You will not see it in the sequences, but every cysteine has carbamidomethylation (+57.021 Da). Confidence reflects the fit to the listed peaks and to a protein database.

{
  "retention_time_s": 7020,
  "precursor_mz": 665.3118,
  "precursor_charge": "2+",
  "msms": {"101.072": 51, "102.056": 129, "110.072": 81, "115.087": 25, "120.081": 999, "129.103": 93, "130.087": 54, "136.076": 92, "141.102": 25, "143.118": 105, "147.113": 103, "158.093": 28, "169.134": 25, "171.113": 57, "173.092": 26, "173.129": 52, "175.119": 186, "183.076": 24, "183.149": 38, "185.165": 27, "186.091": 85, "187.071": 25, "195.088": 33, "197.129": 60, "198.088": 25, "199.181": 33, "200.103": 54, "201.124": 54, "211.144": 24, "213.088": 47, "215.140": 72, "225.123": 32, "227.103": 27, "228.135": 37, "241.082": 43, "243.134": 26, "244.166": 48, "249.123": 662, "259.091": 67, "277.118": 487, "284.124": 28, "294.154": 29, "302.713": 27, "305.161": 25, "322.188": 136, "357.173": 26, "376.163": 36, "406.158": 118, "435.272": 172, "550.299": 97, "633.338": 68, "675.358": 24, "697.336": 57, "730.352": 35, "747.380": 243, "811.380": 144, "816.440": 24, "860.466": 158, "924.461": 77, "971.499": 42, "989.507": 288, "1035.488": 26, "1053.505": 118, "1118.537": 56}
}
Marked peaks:
y1 +R	175.119
y2 +F	322.188
y3 +L	435.272
y4 +D	550.299
y5 +M(ox)	697.336
y6 +N	811.380
y7 +L	924.461
y8 +E	1053.505
b2 +FE	277.118
b3 +E	406.158
y1-NH3	158.093
y2-NH3	305.161
y5-CH4SO	633.338
y6-CH4SO	747.380
y7-CH4SO	860.466
y8-CH4SO	989.507
y8-H2O	1035.488
a2	249.123
EL-CO internal	215.140
EL-H2O internal	225.123
LN internal	228.135
EE-H2O internal	241.082
EL internal	243.134
EE internal	259.091
imm. E	102.056
imm. F	120.081
Peptide call: FEELNM(ox)DLFR (99%)
Mods: oxidation on M6; Elemental formula: C59H88N14O19S; Calculated mass: 1328.6071 Da; Bonds covered: 8 of 9; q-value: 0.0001; Neutral mass: 1328.609 Da; Order not shown by the fragments: F1-E2

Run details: The study covers Caenorhabditis elegans and Homo sapiens. Proteolysis was carried out with trypsin. MS/MS on Q Exactive HF, fragmentation by HCD.